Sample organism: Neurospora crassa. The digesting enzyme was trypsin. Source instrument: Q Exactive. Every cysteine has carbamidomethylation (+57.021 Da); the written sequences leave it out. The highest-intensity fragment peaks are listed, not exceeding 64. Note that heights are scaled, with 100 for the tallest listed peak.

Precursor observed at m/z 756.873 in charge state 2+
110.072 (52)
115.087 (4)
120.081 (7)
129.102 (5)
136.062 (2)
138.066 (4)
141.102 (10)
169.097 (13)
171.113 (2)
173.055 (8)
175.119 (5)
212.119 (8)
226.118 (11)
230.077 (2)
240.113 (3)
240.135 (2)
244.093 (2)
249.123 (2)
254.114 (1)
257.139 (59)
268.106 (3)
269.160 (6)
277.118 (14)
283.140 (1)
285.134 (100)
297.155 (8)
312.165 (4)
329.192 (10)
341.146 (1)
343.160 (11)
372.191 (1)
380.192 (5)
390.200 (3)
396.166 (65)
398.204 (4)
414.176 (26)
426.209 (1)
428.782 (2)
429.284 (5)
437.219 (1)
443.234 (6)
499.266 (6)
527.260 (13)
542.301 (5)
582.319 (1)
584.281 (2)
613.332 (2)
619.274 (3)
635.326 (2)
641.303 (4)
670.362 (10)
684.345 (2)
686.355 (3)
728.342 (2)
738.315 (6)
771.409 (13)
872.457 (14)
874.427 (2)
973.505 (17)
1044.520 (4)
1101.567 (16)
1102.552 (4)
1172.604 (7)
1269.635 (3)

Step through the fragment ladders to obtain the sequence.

Neutral mass 1511.731 Da (precursor m/z 756.873, 2+).

From the C-terminus, the y series, with water plus one proton (19.018) as its origin:
y1 175.119: +156.101 = R
y3 329.192: +154.073 = maybe G + P; order not shown
y4 443.234: +114.042 = N
y5 542.301: +99.067 = V
y6 613.332: +71.031 = A
y7 670.362: +57.030 = G
y8 771.409: +101.047 = T
y9 872.457: +101.048 = T
y10 973.505: +101.048 = T
y ion 1101.567: +128.062 = maybe Q, or A + G; order not shown
y ion 1172.604: +71.037 = A
The gap from the last y ion to the whole peptide (MH+) is 340.13, which corresponds to an unassigned stretch

b ions, from the N-terminus, starting at a proton (1.007):
b2 173.055: +172.048 = maybe D + G; order not shown
b3 244.093: +71.038 = A
b4 341.146: +97.053 = P

Partial sequence: [172.048]APA[128.062]TTTGAVN[154.073]R.

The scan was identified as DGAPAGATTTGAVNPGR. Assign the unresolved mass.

172.048 Da is DG, whose residues add up to 172.048.
128.062 Da is GA, whose residues add up to 128.059.
154.073 Da is PG, whose residues add up to 154.074.
Whole peptide: calculated 1511.733 Da, measured 1511.731.

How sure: very strong, 99%
Marked peaks: y1 at 175.119, y3 at 329.192, y4 at 443.234, y5 at 542.301, y6 at 613.332, y7 at 670.362, y8 at 771.409, y9 at 872.457, y10 at 973.505, y12 at 1101.567, y13 at 1172.604, y14 at 1269.635, y14++ at 635.326, b2 at 173.055, b3 at 244.093, b4 at 341.146, y3-NH3 at 312.165, y4-NH3 at 426.209, internal-GAP at 226.118, internal-APA at 240.135, internal-GAPA at 297.155, internal-PAGAT at 398.204